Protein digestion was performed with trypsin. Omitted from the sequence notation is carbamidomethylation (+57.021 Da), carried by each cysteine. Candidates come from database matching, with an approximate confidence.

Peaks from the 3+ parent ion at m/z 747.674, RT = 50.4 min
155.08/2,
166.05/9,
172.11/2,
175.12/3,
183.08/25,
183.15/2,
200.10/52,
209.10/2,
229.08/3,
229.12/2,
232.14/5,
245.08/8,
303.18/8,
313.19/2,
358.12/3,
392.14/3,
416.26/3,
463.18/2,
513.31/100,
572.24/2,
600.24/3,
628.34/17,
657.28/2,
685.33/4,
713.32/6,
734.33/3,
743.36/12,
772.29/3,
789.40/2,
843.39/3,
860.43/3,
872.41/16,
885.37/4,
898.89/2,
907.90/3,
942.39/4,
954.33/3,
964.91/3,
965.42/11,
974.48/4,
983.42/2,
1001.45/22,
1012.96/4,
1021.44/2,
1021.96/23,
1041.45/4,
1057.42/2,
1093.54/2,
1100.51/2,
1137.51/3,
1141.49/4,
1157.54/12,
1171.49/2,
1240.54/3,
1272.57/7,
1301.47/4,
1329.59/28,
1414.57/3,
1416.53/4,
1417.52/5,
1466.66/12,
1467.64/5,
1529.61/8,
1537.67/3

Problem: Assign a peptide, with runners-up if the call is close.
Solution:
#1 AQIDEFAHGDGVEEDDPLAGR: 99%

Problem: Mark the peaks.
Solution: a2 at 172.11; y1 at 175.12; b2-NH3 at 183.08; b2 at 200.10; int(AH) at 209.10; int(ID) at 229.12; y2 at 232.14; int(DE) at 245.08; y3 at 303.18; b3 at 313.19; int(DEF) at 392.14; y4 at 416.26; int(DEFA) at 463.18; y5 at 513.31; y6 at 628.34; y7 at 743.36; y8 at 872.41; y17-NH3²⁺ at 898.89; y18²⁺ at 964.91; y9-H2O at 983.42; y9 at 1001.45; y19²⁺ at 1021.44; y10 at 1100.51; b11 at 1141.49; y11 at 1157.54; b12 at 1240.54; y12 at 1272.57; y13 at 1329.59; y14 at 1466.66; y15 at 1537.67

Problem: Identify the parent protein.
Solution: TOG domain-containing protein (SMACR_00424, A0A8S8ZUL2), residues 96 to 116.